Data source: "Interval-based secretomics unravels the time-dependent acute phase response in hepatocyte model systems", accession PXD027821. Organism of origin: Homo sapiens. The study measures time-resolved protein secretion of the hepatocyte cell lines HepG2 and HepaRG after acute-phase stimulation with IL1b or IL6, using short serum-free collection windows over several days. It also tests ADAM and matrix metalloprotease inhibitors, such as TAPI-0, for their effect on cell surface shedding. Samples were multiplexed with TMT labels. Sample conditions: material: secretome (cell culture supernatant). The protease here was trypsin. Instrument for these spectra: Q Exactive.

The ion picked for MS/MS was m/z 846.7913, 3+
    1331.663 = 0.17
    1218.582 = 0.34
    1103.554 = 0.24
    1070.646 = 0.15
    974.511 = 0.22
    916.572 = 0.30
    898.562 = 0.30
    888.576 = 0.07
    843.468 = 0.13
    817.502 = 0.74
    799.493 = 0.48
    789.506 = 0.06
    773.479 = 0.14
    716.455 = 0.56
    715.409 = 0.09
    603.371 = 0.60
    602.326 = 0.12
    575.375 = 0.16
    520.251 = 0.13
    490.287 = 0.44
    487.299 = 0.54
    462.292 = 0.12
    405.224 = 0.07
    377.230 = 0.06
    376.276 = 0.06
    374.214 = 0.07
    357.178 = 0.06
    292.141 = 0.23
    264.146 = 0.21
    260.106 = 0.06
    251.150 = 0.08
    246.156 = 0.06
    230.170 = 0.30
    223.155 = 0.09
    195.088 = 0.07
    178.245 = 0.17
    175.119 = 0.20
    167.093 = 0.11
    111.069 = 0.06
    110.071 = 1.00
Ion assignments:
ion	m/z
imm(H)	110.071
internal GH-CO	167.093
y1+	175.119
internal GH	195.088
internal HL-CO	223.155
intact tag	230.170
y2+	246.156
internal HL	251.150
internal MQ	260.106
internal PGH	292.141
internal QLD	357.178
y3+	374.214
internal PGHL	405.224
a2+	462.292
y4+	487.299
b2+	490.287
internal PGHLD	520.251
a3+	575.375
y5+	602.326
b3+	603.371
y6+	715.409
b4+	716.455
a5+	789.506
b5-H2O+	799.493
b5+	817.502
y7+	843.468
a6+	888.576
b6-H2O+	898.562
b6+	916.572
y8+	974.511
b8+	1070.646
y9+	1103.554
y10+	1218.582
y11+	1331.663
What it could be:
- [TMT6plex]-PYILTVPGHLDEMQLDIQAR - 99%
Modified residues: a TMT 6/10/11-plex tag on the N-terminus; Elemental formula: C111[13C]4H185N28[15N]O33S; Calculated mass: 2537.3515 Da; Error: +0.2 ppm; Explained intensity: 92%; Bond coverage: 17 of 19; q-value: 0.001